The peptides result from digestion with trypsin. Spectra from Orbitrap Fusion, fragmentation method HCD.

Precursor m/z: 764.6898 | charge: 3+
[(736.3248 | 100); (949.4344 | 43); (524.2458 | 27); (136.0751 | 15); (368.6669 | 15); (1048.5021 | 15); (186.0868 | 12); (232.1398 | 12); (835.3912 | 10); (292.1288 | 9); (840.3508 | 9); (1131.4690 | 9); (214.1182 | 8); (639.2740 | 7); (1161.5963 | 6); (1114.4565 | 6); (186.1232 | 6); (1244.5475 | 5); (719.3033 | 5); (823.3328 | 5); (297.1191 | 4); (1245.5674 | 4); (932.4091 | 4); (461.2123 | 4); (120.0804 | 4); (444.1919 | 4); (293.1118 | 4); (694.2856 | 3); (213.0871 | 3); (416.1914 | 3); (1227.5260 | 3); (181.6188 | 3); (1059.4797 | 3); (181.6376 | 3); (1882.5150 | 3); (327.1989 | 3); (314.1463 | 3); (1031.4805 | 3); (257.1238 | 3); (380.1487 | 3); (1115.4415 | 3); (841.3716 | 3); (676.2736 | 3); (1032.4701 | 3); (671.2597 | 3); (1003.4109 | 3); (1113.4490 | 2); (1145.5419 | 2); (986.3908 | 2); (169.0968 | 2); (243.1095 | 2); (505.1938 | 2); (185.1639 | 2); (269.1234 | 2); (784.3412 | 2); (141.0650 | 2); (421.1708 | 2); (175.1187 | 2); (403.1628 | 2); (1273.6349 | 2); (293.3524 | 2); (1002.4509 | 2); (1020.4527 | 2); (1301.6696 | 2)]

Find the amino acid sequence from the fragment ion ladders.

From precursor m/z 764.6898 and charge 3+, the neutral mass comes to 2291.048 Da.

The y-ion series, read from the C-terminus, with a start of 19.018 (water plus a proton):
y1 175.1187: +156.1009 = R
y2 232.1398: +57.0211 = G
y4 524.2458: +292.1060 = tentatively E + Y, order unknown
y5 639.2740: +115.0282 = D
y6 736.3248: +97.0508 = P
y7 835.3912: +99.0664 = V
y8 949.4344: +114.0432 = N
y9 1048.5021: +99.0677 = V
y10 1161.5963: +113.0942 = L/I
MH+ exceeds the last y ion by 1130.46, corresponding to a gap of unknown composition

b ions, from the N-terminus, starting at a proton (1.007):
b2 186.0868: +185.0795 = tentatively A + N, or G + Q, order unknown
b3 257.1238: +71.0370 = A
b4 314.1463: +57.0225 = G
b5 461.2123: +147.0660 = F
b(n) 840.3508: +379.1385 = a gap of unknown composition
b(n) 1003.4109: +163.0601 = Y
b(n) 1131.4690: +128.0581 = Q
b(n) 1244.5475: +113.0785 = L/I

Reading, N- to C-terminus: <185.0795>AGF<379.1385>YQLVNVPD<292.1060>GR (unresolved stretches are given as masses). Each L may be isoleucine.

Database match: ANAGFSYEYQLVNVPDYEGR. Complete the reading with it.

The gap of 185.0795 is AN, calculated 185.080.
The gap of 379.1385 is SYE, calculated 379.138.
The gap of 292.1060 is YE, calculated 292.106.
The peptide's calculated mass is 2291.049 Da.

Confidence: 99%
Assigned peaks: 120.08 [immonium F], 136.08 [immonium Y], 175.12 [y1+], 186.09 [b2+], 186.12 [internal VN-CO], 213.09 [internal PD], 214.12 [internal VN], 232.14 [y2+], 243.11 [internal NAG], 257.12 [b3+], 292.13 [internal YQ], 293.11 [internal YE], 297.12 [b4-NH3+], 314.15 [b4+], 368.67 [y6++], 403.16 [internal EYQ-H2O], 421.17 [internal EYQ], 444.19 [b5-NH3+], 461.21 [b5+], 505.19 [internal PDYE], 524.25 [y4+], 639.27 [y5+], 694.29 [b7-NH3+], 719.30 [y6-NH3+], 736.32 [y6+], 835.39 [y7+], 840.35 [b8+], 932.41 [y8-NH3+], 949.43 [y8+], 986.39 [b9-NH3+], 1003.41 [b9+], 1031.48 [y9-NH3+], 1048.50 [y9+], 1131.47 [b10+], 1161.60 [y10+], 1227.53 [b11-NH3+], 1244.55 [b11+]